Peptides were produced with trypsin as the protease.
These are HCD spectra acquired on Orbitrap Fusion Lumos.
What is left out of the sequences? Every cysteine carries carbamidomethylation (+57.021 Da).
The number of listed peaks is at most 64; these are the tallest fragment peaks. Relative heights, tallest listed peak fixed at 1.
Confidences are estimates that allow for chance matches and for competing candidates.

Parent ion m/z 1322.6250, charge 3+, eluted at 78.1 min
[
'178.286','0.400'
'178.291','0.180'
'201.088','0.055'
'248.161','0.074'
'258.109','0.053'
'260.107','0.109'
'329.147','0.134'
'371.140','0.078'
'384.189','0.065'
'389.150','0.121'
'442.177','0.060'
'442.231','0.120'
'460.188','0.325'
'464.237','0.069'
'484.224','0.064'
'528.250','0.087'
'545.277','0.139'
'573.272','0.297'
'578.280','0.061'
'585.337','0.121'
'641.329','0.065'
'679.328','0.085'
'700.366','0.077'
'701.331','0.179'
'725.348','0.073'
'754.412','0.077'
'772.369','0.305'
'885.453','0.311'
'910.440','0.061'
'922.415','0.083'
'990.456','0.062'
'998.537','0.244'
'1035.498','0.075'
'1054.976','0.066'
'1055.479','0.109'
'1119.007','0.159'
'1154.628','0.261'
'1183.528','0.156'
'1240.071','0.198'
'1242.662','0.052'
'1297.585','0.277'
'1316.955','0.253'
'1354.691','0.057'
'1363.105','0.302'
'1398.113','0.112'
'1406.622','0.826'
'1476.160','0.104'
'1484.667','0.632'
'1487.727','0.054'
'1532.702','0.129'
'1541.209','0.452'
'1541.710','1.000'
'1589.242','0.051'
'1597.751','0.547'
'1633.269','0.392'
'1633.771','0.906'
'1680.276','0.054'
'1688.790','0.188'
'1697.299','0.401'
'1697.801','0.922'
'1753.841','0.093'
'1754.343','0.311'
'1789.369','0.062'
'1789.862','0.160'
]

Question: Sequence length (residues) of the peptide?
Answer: Residues: 34.

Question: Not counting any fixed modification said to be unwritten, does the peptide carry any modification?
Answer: Yes. Modification entry: formylation on K11.

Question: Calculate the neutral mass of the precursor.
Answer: The calculation (m/z − 1.00728) × 3 returns 3964.853 Da.

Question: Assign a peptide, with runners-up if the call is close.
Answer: MGAEAIQALLK(+27.99)SMDLEQECEQLREELNETNSETK
Reliability: 0.90

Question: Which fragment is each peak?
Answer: y2 (248.161); y4 (464.237); y5 (578.280); y6 (679.328); y8 (922.415); y9 (1035.498); y12^2 (725.348); y15^2 (910.440); y16^2 (990.456); y17^2 (1054.976); y18^2 (1119.007); y19^2 (1183.528); y20^2 (1240.071); y21^2 (1297.585); y22^2 (1363.105); y23^2 (1406.622); y24^2 (1484.667); y25^2 (1541.209); y26^2 (1597.751); y27^2 (1633.269); y28^2 (1697.299); y29^2 (1753.841); y30^2 (1789.369); b3 (260.107); b4 (389.150); b5 (460.188); b6 (573.272); b7 (701.331); b8 (772.369); b9 (885.453); b10 (998.537); b11 (1154.628); b14 (1487.727); y23-17^2 (1398.113); y24-17^2 (1476.160); y25-17^2 (1532.702); y26-17^2 (1589.242); y28-17^2 (1688.790); b4-18 (371.140); b5-18 (442.177); b13-18 (1354.691); a6 (545.277); p-17^3 (1316.955); int(AE) (201.088); int(EQ) (258.109); int(GAEA) (329.147); int(EAIQ) (442.231); y17^2 isotope (1055.479); y25^2 isotope (1541.710); y27^2 isotope (1633.771); y28^2 isotope (1697.801); y29^2 isotope (1754.343); y30^2 isotope (1789.862)

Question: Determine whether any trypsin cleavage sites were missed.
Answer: 1 left uncut: after R23.

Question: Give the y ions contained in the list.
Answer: y2, y4, y5, y6, y8, y9, y12, y15, y16, y17, y18, y19, y20, y21, y22, y23, y24, y25, y26, y27, y28, y29 and y30.